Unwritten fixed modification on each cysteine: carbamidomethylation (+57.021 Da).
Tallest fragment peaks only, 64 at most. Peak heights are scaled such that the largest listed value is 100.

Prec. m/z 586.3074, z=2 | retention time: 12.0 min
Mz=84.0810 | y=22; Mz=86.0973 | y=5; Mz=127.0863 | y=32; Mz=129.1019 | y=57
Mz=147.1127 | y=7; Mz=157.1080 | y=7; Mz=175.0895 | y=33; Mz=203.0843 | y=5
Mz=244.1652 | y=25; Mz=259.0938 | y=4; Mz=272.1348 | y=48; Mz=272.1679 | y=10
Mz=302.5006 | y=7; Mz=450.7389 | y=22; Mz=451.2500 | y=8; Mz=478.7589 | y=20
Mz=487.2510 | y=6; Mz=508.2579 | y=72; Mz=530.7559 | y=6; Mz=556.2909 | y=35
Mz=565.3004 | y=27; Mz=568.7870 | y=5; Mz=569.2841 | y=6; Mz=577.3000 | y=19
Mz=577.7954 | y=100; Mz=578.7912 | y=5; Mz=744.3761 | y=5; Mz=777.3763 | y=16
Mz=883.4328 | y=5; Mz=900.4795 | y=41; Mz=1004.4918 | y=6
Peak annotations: prec-NH3²⁺ = 577.7954; y8²⁺ = 508.2579; b2 = 272.1348; y7 = 900.4795; y7²⁺ = 450.7389; prec-H2O²⁺ = 577.3000; y2 = 272.1679; y1-H2O = 157.1080; b7-NH3 = 883.4328
First choice: RDPNNFRPR
Estimated probability: 90%
Modifications: none; Formula: C49H78N20O14; Matched intensity: 49%; Backbone bonds with an ion: 3 of 8; Species: Nasonia vitripennis; Precursor neutral mass: 1170.600 Da; Stretches of unproven order: P3-R7, P8-R9

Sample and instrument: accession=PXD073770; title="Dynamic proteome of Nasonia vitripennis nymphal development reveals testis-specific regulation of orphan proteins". The sample under study is from Nasonia vitripennis. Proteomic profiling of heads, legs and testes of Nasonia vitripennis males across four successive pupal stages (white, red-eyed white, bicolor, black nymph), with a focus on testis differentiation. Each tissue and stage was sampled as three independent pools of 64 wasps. The digesting enzyme was trypsin. Analysis was carried out on Q Exactive HF.